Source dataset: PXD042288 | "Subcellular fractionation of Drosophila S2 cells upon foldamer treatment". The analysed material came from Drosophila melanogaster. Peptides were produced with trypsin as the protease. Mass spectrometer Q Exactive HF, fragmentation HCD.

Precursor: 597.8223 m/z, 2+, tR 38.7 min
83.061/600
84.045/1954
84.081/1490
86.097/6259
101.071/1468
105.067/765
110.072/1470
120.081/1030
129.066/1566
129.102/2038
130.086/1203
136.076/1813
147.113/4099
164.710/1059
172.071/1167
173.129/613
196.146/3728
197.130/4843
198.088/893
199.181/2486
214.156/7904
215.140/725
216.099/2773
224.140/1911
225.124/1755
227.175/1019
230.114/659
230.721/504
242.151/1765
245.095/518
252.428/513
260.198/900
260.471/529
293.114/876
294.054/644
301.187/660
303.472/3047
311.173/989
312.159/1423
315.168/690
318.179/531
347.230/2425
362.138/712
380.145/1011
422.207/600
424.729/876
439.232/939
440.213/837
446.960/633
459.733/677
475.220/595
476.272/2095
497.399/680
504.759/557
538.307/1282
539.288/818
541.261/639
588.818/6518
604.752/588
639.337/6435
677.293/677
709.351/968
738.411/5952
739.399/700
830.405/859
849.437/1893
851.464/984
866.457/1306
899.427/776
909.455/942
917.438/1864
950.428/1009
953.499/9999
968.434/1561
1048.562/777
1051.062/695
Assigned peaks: y1 at 147.11, y2 at 260.20, y3 at 347.23, y4 at 476.27, y5 at 639.34, y6 at 738.41, y7 at 866.46, y8 at 953.50, b2 at 242.15, y1-H2O at 129.10, y1-NH3 at 130.09, y7-NH3 at 849.44, y7-H2O++ at 424.73, b2-H2O at 224.14, b2-NH3 at 225.12, b3-H2O at 311.17, b3-NH3 at 312.16, b4-H2O at 439.23, b4-NH3 at 440.21, b5-NH3 at 539.29, b7-H2O at 830.41, b8-H2O at 917.44, a1 at 101.07, a2 at 214.16, a3 at 301.19, p-H2O++ at 588.82, internal-SQ-H2O at 198.09, internal-SQ at 216.10, internal-YE at 293.11, internal-SQV at 315.17, internal-YES-H2O at 362.14, internal-YES at 380.15, immonium E-H2O at 84.05, immonium K-NH3 at 84.08, immonium L/I at 86.10, immonium Y at 136.08
Ranking:
1. QISQVYESIK - 99%
Molecular formula: C53H87N13O18
Monoisotopic mass: 1193.6292 Da
Matched intensity: 67%
Bonds covered: 8 of 9
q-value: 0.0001
Order not shown by the fragments: Q1-I2